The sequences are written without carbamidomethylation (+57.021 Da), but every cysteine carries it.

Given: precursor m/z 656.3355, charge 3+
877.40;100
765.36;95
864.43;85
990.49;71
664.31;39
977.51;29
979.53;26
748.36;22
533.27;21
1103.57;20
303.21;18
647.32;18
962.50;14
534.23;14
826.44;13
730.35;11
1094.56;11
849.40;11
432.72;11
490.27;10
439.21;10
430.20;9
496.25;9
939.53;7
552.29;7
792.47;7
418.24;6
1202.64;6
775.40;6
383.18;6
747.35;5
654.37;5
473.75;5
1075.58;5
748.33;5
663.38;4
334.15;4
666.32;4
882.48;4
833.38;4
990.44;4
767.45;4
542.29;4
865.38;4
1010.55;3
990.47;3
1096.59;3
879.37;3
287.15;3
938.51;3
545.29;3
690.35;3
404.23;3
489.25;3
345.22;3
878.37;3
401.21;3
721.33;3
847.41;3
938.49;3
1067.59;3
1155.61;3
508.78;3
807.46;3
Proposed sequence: FRDDLSE[+14.0157]LIVTMDDKR [outside chance, 25%]
Interpreted peaks: 287.15: b2-NH3; 303.21: y2; 383.18: y6²⁺; 418.24: y3; 430.20: b7-H2O²⁺; 432.72: y7²⁺; 439.21: b7²⁺; 489.25: y8²⁺; 533.27: y4; 534.23: b4; 552.29: b9²⁺; 647.32: b5; 664.31: y5; 747.35: y6-H2O; 748.33: y6-NH3; 765.36: y6; 864.43: y7; 877.40: b7; 962.50: a8; 977.51: y8; 990.49: b8; 1075.58: a9; 1103.57: b9; 1202.64: b10

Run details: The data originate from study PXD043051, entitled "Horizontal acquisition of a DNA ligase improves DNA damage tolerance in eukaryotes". Sample source (organism): Adineta vaga. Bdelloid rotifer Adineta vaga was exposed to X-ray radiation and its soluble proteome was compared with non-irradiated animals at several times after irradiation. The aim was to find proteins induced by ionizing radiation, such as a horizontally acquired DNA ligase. Recorded for this sample: material: whole animal soluble protein extract. Protein cleavage by trypsin. Instrument = timsTOF Pro.